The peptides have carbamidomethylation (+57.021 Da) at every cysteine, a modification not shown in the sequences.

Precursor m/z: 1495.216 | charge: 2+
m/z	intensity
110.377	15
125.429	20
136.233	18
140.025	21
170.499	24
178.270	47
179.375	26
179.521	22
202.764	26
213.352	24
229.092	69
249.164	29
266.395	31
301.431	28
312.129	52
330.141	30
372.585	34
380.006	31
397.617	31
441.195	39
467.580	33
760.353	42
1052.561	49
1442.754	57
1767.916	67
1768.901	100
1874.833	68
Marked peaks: 229.092 (b2), 312.129 (b3-H2O), 330.141 (b3), 441.195 (int DPEV), 1442.754 (y12), 1767.916 (y15)
Peptide call: NNTLETFDATDPEVDYITEIGDYLLK (0.60)

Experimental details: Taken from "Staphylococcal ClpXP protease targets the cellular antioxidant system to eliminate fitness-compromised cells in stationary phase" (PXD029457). Taxon: Staphylococcus aureus. Peptides were generated by digestion with trypsin. Mass spectrometer used: Orbitrap Fusion Lumos.